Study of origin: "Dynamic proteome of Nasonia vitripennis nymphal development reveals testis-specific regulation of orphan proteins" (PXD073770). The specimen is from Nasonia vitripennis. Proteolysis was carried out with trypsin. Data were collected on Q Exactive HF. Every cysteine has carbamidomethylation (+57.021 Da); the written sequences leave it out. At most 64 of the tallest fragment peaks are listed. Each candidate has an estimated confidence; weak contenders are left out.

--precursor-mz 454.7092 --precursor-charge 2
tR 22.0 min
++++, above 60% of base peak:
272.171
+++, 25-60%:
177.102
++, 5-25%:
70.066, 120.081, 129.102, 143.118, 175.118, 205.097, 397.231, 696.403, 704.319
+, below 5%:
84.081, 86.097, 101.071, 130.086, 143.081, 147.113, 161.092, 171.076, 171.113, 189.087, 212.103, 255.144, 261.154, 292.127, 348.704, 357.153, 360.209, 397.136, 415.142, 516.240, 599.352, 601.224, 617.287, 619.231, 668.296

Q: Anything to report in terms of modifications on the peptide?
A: No, there is none to report.

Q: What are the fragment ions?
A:
ion	m/z
y1 +R	175.12
y2 +P	272.17
y4 +ED	516.24
y5 +T	617.29
y6 +S	704.32
b2 +GF	205.10
b3 +S	292.13
y2-NH3	255.14
b6-H2O	619.23
a2	177.10
internal-ST-CO	161.09
internal-ST-H2O	171.08
internal-ST	189.09
imm. P	70.07
imm. F	120.08

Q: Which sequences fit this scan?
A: GFSTEDPR
Probability: 0.99

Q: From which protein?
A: Methanethiol oxidase (A0A7M7ISD1), residues 213 to 220; the same sequence is also encoded elsewhere (other genes: 6).